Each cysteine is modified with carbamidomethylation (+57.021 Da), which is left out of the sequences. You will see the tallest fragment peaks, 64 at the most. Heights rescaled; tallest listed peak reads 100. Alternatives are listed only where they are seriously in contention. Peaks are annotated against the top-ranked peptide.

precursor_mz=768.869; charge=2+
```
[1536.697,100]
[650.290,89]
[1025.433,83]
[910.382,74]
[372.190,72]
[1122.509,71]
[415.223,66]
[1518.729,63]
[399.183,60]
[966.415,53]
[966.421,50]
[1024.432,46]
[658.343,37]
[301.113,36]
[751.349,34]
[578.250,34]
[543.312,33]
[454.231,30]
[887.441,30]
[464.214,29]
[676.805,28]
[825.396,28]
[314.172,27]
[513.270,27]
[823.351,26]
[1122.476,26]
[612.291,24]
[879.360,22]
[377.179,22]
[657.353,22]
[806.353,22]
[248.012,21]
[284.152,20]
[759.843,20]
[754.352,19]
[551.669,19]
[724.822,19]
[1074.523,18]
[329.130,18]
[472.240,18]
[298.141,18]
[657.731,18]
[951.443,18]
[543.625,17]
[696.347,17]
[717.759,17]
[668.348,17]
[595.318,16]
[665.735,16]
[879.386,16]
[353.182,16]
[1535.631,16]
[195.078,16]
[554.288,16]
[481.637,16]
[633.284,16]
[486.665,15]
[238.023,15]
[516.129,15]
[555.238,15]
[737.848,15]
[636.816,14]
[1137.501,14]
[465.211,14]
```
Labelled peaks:
b(3): 314.172
internal GVSQ: 372.190
y(3): 377.179
b(4): 415.223
b(5)-H2O: 454.231
y(4): 464.214
b(5): 472.240
y(11)^2: 612.291
y(5): 650.290
b(7): 658.343
y(12)^2: 676.805
y(13)-NH3^2: 724.822
y(6): 751.349
y(7): 879.386
b(9): 887.441
y(8): 966.421
y(10): 1122.509
Peptide candidates:
1. ALETGVSQTWSN[Deamidated]SR, probability 85%
Explained intensity: 35%; Cleavages seen: 10 of 13; Protein: 17 kDa surface antigen (CCNA_00359, A0A0H3C5P3); Protein's organism: Caulobacter vibrioides; Neutral mass: 1535.723 Da; Residues whose order the peaks leave open: A1-L2, N12-R14

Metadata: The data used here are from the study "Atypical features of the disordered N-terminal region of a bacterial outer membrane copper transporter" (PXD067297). The material is from Caulobacter vibrioides NA1000. Experimental condition: strain: NA1000; medium: PYE. Protein digestion was performed with trypsin. Spectra were acquired on timsTOF Pro.